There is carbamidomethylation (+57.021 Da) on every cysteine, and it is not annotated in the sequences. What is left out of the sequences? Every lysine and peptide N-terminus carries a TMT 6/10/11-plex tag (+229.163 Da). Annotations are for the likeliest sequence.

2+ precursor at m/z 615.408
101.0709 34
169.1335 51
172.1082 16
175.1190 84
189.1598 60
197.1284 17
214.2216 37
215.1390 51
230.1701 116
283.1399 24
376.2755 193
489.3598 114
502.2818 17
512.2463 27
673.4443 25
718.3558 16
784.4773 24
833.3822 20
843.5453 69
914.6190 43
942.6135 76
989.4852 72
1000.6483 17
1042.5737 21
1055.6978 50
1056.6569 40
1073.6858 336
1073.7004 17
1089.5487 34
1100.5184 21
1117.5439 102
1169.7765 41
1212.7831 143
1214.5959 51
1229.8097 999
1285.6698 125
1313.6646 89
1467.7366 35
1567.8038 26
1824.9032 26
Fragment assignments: 175.12 is y1 +R, 843.55 is b4, 942.61 is b5 +V, 1055.70 is b6 +I, 914.62 is a5, 1229.81 is prec, 101.07 is imm Q, 230.17 is cleaved tag
Shortlist:
* KAGQVIR (confidence 85%)
* none of these (confidence 15%)
Modifications: only the fixed ones
Formula: C49[13C]8H102N14[15N]2O13
Calculated mass: 1228.8021 Da
Matched intensity: 44%
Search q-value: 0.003
Protein: Rab GDP dissociation inhibitor alpha (GDI1, P31150)
Species: Homo sapiens
Order taken from the database: K1-Q4

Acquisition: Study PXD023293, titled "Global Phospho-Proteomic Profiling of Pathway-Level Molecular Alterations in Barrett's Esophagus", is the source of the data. Sampled organism(s): Homo sapiens. Sample conditions: material: esophageal biopsy; multiplexed: Barrett's esophagus, paired adjacent normal and non-Barrett's control biopsies. The peptides come from proteins digested with trypsin. Which instrument? Q Exactive HF-X. Fragment m/z values are singly charged equivalents where a charge could be assigned, and as recorded otherwise.